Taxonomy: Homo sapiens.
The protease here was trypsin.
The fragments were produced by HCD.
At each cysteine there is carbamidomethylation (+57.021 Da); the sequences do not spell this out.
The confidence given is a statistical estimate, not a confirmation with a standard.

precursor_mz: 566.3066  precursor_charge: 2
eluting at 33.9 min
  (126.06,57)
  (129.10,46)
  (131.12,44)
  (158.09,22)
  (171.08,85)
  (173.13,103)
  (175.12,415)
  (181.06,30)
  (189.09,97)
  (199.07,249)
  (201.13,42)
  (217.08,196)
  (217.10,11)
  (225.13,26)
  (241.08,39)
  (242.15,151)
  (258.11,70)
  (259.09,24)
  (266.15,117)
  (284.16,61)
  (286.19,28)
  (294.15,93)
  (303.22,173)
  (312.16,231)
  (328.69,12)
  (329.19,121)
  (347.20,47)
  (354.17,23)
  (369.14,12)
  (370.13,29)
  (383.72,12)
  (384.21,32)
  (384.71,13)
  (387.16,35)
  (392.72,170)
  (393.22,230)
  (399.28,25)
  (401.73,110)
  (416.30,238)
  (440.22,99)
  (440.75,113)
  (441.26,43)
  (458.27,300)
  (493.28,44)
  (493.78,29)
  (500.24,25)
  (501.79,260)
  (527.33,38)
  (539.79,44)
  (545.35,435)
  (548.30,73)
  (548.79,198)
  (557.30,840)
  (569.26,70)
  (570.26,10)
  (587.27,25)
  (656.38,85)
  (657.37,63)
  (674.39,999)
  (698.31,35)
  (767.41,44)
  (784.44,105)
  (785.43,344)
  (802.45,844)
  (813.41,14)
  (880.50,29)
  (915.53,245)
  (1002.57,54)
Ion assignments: [(175.12, "y1 +R"), (303.22, "y2 +K"), (416.30, "y3 +L"), (545.35, "y4 +E"), (674.39, "y5 +E"), (802.45, "y6 +Q"), (401.73, "y6^2"), (915.53, "y7 +L"), (458.27, "y7^2"), (1002.57, "y8 +S"), (501.79, "y8^2"), (217.08, "b2 +ES"), (587.27, "b5 +LQE"), (158.09, "y1-NH3"), (286.19, "y2-NH3"), (399.28, "y3-NH3"), (527.33, "y4-H2O"), (656.38, "y5-H2O"), (328.69, "y5-H2O^2"), (329.19, "y5-NH3^2"), (784.44, "y6-H2O"), (785.43, "y6-NH3"), (392.72, "y6-H2O^2"), (393.22, "y6-NH3^2"), (199.07, "b2-H2O"), (312.16, "b3-H2O"), (440.22, "b4-H2O"), (569.26, "b5-H2O"), (698.31, "b6-H2O"), (189.09, "a2"), (557.30, "parent-H2O^2"), (173.13, "SL-CO internal"), (201.13, "SL internal"), (241.08, "EE-H2O internal"), (242.15, "LQ internal"), (258.11, "QE internal"), (259.09, "EE internal"), (369.14, "QEE-H2O internal"), (387.16, "QEE internal"), (500.24, "LQEE internal")]
Putative IDs:
1. ESLQEELKR (0.99)
Modified residues: none | Chemical formula: C47H82N14O18 | Calculated mass: 1130.5932 Da | Matched intensity: 84% | Bond coverage: 8 of 8 | Taxon: Homo sapiens | Precursor neutral mass: 1130.599 Da